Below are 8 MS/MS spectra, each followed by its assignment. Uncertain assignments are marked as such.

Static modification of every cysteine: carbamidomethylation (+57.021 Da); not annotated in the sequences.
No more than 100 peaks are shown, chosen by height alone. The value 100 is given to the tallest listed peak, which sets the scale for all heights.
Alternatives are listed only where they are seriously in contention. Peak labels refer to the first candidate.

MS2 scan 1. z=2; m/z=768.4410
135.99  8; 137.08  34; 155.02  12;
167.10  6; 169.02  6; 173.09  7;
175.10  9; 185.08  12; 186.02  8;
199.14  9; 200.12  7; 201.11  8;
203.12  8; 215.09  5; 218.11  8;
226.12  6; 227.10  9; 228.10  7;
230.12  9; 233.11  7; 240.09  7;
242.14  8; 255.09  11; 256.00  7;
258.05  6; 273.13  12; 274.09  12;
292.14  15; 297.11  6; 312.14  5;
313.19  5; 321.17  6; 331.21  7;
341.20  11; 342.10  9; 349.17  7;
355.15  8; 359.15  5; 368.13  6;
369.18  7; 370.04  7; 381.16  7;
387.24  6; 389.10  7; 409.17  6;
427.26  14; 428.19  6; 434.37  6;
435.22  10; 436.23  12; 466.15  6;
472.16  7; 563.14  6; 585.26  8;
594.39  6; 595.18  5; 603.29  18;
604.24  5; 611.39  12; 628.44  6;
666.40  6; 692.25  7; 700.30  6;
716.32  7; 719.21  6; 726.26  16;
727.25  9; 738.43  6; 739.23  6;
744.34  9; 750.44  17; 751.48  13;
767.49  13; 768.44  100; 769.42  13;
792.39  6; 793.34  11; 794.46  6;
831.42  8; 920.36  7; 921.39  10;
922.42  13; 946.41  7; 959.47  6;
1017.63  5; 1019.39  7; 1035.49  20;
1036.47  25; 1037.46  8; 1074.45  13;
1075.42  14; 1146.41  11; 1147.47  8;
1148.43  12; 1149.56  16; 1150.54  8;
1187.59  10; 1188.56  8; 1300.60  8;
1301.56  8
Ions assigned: no ion series assigned
Interpretation: no confident match
Neutral mass: 1534.867 Da

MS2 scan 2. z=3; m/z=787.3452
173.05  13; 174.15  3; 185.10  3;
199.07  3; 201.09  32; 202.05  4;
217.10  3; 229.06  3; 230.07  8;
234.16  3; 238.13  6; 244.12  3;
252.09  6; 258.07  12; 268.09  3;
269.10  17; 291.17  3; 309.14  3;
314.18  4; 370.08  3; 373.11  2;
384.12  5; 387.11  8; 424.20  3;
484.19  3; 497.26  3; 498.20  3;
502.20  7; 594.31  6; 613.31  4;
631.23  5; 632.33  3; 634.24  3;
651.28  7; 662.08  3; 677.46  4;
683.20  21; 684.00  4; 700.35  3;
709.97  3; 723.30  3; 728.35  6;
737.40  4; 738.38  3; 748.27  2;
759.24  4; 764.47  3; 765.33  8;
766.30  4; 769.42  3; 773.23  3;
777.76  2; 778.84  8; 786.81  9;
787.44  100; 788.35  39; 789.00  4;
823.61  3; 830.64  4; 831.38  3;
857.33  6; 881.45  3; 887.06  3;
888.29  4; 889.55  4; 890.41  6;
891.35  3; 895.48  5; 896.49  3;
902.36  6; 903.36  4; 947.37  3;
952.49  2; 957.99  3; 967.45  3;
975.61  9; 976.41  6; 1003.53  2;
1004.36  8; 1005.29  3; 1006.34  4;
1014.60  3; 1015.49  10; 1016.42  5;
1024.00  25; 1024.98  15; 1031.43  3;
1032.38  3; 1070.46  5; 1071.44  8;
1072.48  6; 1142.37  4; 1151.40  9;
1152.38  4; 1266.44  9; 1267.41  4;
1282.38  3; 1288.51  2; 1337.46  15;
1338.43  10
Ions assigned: a2 173.05, b2 201.09, y2-NH3 252.09, y2 269.10, b3 314.18, y3 384.12, y4 497.26, y5 594.31, y6-NH3 634.24, y6 651.28, y17(3+) 683.20, y7-NH3 748.27, y7 765.33, y7 M+1 766.30, y13(2+) 773.23, y15(2+) 895.48, y8 902.36, y8 M+1 903.36, y16(2+) 975.61, y17(2+) 1024.00, y9 1031.43, y9 M+1 1032.38, y11 1288.51
Interpretation: AEIPCEDEQEQEHNGPLDNK[+8.0142]
How sure: 99%
Close rivals: none
Explained intensity: 28% | Source protein: SRSF protein kinase 1 (SRPK1, Q96SB4) | Neutral mass: 2359.014 Da

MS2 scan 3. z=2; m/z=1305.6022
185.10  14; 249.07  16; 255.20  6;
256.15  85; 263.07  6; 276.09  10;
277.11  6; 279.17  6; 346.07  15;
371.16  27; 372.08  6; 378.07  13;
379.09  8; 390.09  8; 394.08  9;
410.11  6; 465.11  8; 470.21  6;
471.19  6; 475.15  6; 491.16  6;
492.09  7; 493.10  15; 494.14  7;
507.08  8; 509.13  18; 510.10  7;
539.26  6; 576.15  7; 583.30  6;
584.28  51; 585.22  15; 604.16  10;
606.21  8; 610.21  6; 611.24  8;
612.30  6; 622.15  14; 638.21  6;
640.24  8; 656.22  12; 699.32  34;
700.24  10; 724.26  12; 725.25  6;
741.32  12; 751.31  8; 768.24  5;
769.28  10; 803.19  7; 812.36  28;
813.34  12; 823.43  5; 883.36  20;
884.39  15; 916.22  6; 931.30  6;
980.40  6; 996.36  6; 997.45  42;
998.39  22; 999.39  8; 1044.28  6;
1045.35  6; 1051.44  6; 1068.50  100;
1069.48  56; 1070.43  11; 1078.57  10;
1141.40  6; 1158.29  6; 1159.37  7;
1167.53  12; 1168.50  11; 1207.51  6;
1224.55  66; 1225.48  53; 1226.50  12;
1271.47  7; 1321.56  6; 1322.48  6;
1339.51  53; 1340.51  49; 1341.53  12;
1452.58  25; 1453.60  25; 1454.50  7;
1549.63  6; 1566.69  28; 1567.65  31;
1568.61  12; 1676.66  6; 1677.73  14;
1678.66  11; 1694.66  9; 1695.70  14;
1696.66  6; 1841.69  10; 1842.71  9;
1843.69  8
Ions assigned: y1 185.10, a2 249.07, y2 256.15, b2 277.11, y3 371.16, y3 M+1 372.08, y4 470.21, b4 507.08, y5 584.28, y5 M+1 585.22, b5-H2O 604.16, b5 622.15, y6 699.32, y6 M+1 700.24, a6 741.32, b6-H2O 751.31, b6 769.28, y7 812.36, y7 M+1 813.34, y8 883.36, b7 916.22, y9-NH3 980.40, y9 997.45, y9 M+1 998.39, b8 1044.28, y10-NH3 1051.44, y10 1068.50, y10 M+1 1069.48, b9-NH3 1141.40, y11 1167.53, y11 M+1 1168.50, y12-NH3 1207.51, y12 1224.55, y12 M+1 1225.48, b10 1271.47, y13-H2O 1321.56, y13 1339.51, y13 M+1 1340.51, y14 1452.58, y14 M+1 1453.60, y15-NH3 1549.63, y15 1566.69, y15 M+1 1567.65, y16-NH3 1677.73, y16-NH3 M+1 1678.66, y16 1694.66
Interpretation: IYDDDFFQNLDGVANALDNVDAR[+10.0083]
How sure: 99%
Close rivals: none
Explained intensity: 70% | Source protein: Ubiquitin-like modifier-activating enzyme 1 (UBA1, P22314) | Neutral mass: 2609.190 Da

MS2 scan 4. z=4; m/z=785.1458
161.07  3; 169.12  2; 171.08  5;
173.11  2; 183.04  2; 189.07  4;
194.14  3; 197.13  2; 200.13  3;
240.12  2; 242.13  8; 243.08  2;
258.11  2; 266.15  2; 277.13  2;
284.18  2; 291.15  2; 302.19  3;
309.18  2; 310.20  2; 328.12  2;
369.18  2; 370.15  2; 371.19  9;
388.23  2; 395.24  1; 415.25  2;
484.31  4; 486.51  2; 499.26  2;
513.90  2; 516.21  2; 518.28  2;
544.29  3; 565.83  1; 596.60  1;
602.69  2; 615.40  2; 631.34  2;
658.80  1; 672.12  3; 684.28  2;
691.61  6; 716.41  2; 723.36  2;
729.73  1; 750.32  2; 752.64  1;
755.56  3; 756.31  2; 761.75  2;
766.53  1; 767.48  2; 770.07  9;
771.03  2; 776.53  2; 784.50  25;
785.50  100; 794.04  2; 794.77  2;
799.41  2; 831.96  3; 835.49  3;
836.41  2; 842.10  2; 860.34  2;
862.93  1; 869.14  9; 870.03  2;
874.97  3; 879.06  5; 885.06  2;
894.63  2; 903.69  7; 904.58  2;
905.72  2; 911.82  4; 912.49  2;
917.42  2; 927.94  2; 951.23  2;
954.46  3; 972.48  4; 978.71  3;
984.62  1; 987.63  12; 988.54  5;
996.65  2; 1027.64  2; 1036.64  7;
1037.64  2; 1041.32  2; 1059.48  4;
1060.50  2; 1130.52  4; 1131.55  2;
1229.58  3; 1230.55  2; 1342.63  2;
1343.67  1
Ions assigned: a2 161.07, b2-H2O 171.08, b2 189.07, b3-H2O 242.13, y2-H2O 266.15, y2 284.18, b4 388.23, b5 516.21, y19(3+) 691.61, y6-H2O 716.41, y14(2+) 770.07, y7 835.49, y7 M+1 836.41, y16(2+) 869.14, y17-H3PO4(2+) 903.69, y8 972.48, y19(2+) 1036.64, y9 1059.48, y9 M+1 1060.50, y10 1130.52, y10 M+1 1131.55, y11 1229.58, y11 M+1 1230.55, y12 1342.63, y12 M+1 1343.67
Interpretation: STAQQELDGK[+8.0142]PAS[+79.9663]PTPVIVASHTANK[+8.0142]EEK[+8.0142]
How sure: 95%
Close rivals: STAQQELDGK[+8.0142]PASPT[+79.9663]PVIVASHTANK[+8.0142]EEK[+8.0142] (5%)
Explained intensity: 25% | Source protein: Coatomer subunit beta' (COPB2, P35606) | Neutral mass: 3136.554 Da

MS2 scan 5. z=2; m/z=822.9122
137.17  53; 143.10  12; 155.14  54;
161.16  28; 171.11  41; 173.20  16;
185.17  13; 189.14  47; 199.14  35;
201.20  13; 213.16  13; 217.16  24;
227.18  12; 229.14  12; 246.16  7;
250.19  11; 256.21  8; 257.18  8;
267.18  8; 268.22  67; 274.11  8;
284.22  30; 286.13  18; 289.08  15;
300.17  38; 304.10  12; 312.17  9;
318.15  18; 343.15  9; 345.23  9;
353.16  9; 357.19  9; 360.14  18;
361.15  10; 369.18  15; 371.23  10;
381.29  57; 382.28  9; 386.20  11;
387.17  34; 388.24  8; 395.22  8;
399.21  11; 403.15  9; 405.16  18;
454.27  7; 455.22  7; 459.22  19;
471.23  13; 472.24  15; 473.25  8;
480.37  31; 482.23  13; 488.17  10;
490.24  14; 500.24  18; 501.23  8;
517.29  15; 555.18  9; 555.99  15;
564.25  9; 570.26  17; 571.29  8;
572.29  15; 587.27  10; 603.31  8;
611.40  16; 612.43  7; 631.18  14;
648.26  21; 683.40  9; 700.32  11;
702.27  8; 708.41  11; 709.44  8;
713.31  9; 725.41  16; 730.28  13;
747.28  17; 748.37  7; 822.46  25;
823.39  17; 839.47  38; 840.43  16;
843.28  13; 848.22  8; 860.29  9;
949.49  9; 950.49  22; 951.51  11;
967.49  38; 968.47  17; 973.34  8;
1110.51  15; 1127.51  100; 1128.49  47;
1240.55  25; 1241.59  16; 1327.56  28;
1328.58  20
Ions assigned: y1-H2O 137.17, y1 155.14, a2 161.16, b2-H2O 171.11, b2 189.14, y2-H2O 250.19, y2 268.22, b3-H2O 300.17, b3 318.15, y3 381.29, y3 M+1 382.28, b4-H2O 387.17, b4-H2O M+1 388.24, b4 405.16, y4 480.37, a5 490.24, b5-H2O 500.24, y9(2+) 564.25, y5 611.40, y5 M+1 612.43, y6-NH3 708.41, y6 725.41, y7 839.47, y7 M+1 840.43, y8-NH3 950.49, y8-NH3 M+1 951.51, y8 967.49, y8 M+1 968.47, y9-NH3 1110.51, y9 1127.51, y9 M+1 1128.49, y10 1240.55, y10 M+1 1241.59, y11 1327.56, y11 M+1 1328.58
Interpretation: TSESLCQNNMVILK[+8.0142]
How sure: 99%
Close rivals: none
Explained intensity: 55% | Source protein: Exportin-1 (XPO1, O14980) | Neutral mass: 1643.810 Da

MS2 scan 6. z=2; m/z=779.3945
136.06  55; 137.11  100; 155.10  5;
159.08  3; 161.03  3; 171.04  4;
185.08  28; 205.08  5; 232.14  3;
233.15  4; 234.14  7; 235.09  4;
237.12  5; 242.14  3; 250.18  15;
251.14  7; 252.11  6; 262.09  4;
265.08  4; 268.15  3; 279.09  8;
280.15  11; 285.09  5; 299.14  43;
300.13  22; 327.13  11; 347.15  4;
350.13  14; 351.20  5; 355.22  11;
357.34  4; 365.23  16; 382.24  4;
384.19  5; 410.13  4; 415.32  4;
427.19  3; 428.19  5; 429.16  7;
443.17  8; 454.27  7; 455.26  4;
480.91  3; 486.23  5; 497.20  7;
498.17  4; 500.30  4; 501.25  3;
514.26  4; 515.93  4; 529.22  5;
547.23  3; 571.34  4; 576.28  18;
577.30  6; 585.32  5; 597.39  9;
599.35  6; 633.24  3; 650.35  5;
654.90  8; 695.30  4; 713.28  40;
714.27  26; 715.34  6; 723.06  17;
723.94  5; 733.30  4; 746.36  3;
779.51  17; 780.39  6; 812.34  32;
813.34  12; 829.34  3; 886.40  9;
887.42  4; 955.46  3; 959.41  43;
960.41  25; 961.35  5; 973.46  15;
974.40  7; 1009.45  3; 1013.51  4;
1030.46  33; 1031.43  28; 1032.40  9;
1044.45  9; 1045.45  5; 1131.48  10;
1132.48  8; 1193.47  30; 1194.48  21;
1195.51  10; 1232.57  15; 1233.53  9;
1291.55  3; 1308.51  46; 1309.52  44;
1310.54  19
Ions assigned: imm Y 136.06, y1 185.08, b2-H2O 232.14, b2-NH3 233.15, b2 250.18, y2 300.13, b3-H2O 347.15, b3 365.23, y3 429.16, a4 500.30, a5 571.34, y4 576.28, y4 M+1 577.30, y9(2+) 597.39, b5 599.35, y10(2+) 654.90, y5-H2O 695.30, y5 713.28, y11(2+) 723.06, b6 746.36, y6 812.34, y6 M+1 813.34, y7 959.41, y7 M+1 960.41, y8-NH3 1013.51, y8 1030.46, y8 M+1 1031.43, y9 1193.47, y9 M+1 1194.48, y10-NH3 1291.55, y10 1308.51, y10 M+1 1309.52
Interpretation: LK[+8.0142]DYAFVHFEDR[+10.0083]
How sure: 99%
Close rivals: none
Explained intensity: 51% | Source protein: Heterogeneous nuclear ribonucleoprotein R (HNRNPR, O43390) | Neutral mass: 1556.774 Da

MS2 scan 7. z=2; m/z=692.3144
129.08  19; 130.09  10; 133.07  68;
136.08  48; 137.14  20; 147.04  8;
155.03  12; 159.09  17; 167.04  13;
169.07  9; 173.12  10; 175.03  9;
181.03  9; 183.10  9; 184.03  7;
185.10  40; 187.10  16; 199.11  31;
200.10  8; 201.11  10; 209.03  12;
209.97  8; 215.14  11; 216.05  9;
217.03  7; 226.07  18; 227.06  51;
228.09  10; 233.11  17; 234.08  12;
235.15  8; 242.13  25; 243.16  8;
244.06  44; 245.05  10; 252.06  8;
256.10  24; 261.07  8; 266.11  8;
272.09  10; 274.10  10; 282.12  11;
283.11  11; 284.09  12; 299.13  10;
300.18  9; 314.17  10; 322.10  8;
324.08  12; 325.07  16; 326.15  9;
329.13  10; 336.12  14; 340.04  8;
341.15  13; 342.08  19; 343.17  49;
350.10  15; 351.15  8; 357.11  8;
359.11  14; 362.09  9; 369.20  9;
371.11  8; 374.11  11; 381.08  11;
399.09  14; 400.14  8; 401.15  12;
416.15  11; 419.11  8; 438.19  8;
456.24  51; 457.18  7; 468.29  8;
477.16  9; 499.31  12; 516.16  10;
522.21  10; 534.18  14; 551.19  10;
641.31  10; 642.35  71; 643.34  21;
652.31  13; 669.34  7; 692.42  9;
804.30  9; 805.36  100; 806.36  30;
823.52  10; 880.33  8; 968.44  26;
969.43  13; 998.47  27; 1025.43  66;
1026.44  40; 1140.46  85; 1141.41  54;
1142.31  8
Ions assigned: imm Y 136.08, imm W 159.09, y1-H2O 167.04, y1 185.10, b2-H2O 226.07, b2-NH3 227.06, y2 242.13, b2 244.06, y5(2+) 322.10, b3-H2O 341.15, b3-NH3 342.08, y3 343.17, b3 359.11, b4-NH3 399.09, b4 416.15, y4-H2O 438.19, y4 456.24, y4 M+1 457.18, y5 642.35, y5 M+1 643.34, y6 805.36, y6 M+1 806.36, y7 968.44, y7 M+1 969.43, y8 1025.43, y8 M+1 1026.44, y9 1140.46, y9 M+1 1141.41
Interpretation: DQDGYYWITGR[+10.0083]
How sure: 99%
Close rivals: none
Explained intensity: 53% | Source protein: Acetyl-coenzyme A synthetase, cytoplasmic (ACSS2, Q9NR19) | Neutral mass: 1382.614 Da

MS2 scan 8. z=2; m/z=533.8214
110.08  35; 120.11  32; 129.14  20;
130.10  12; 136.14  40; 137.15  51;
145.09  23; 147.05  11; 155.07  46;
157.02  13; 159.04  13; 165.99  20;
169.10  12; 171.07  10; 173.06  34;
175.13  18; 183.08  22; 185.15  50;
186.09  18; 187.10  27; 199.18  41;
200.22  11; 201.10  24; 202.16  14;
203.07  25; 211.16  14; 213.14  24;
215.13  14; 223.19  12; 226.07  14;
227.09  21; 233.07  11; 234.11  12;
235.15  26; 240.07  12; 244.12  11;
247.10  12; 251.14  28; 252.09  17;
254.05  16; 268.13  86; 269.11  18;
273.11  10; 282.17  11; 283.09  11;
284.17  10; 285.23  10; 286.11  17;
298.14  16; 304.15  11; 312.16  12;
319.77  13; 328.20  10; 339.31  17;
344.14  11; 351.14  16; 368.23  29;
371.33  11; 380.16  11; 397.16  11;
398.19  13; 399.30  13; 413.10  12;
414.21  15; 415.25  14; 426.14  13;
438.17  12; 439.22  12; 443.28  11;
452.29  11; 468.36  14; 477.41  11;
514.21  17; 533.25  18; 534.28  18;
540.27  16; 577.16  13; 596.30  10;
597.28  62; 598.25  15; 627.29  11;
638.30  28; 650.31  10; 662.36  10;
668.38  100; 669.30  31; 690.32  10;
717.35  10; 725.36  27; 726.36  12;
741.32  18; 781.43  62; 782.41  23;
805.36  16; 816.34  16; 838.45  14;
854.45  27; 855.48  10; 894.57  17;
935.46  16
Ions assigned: y1-H2O 137.15, a2 145.09, y1 155.07, b2 173.06, b3-H2O 268.13, b3 286.11, y3-NH3 351.14, y3 368.23, y4 439.22, b5-H2O 452.29, y5 540.27, y6 597.28, y6 M+1 598.25, y7-H2O 650.31, y7 668.38, y7 M+1 669.30, y8 781.43, y8 M+1 782.41, y9 894.57
Interpretation: ATILAGTANVK[+8.0142]
How sure: 99%
Close rivals: none
Explained intensity: 33% | Source protein: Golgin subfamily A member 5 (GOLGA5, Q8TBA6) | Neutral mass: 1065.628 Da

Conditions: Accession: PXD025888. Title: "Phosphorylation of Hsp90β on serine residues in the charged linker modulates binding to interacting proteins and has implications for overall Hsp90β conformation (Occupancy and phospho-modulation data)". Derived from Homo sapiens. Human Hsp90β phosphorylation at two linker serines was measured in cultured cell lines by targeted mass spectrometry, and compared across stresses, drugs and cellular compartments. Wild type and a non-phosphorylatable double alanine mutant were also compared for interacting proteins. Instrument for these spectra: Orbitrap Fusion. Fragments were measured at unit resolution, so match them within 0.5 m/z.